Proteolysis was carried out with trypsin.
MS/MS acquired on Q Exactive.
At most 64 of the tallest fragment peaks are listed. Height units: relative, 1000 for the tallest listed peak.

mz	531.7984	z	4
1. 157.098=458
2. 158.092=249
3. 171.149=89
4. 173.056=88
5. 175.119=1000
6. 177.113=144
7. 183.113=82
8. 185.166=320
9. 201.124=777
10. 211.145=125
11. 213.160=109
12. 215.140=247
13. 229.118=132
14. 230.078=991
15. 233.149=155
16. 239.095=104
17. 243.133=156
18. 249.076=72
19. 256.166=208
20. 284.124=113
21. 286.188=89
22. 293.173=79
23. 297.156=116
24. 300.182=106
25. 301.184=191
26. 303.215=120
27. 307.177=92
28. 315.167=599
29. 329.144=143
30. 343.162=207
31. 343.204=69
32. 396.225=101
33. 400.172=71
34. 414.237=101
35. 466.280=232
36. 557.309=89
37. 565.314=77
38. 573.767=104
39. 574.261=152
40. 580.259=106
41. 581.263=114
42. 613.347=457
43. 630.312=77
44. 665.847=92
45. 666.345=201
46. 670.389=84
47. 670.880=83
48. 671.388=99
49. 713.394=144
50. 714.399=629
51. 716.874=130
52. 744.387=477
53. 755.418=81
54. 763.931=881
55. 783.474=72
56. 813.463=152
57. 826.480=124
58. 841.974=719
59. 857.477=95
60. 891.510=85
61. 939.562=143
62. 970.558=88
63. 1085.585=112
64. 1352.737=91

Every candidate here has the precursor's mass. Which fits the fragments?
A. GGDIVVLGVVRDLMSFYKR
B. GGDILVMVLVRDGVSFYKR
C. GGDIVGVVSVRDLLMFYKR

C
A count of matched b and y ions gives 9 for A, 9 for B and 17 for C.

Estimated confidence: near certain, 99%
Fragment annotation: 175.119: y1 | 230.078: b3 | 763.931: y12^2 | 201.124: internal-DI-CO | 841.974: y14^2 | 714.399: y11^2 | 315.167: a4 | 744.387: y5 | 157.098: internal-VG | 613.347: y4 | 185.166: internal-IV-CO | 158.092: y1-NH3 | 466.280: y3 | 256.166: internal-VGV | 343.162: b4 | 813.463: y13^2 | 229.118: internal-DI | 303.215: y2 | 1085.585: y8 | 213.160: internal-IV | 671.388: y10^2+i | 857.477: y6 | 307.177: y4^2 | 286.188: y2-NH3 | 970.558: y7 | 173.056: internal-GD | 891.510: y15^2 | 670.880: y10^2 | 755.418: y12-NH3^2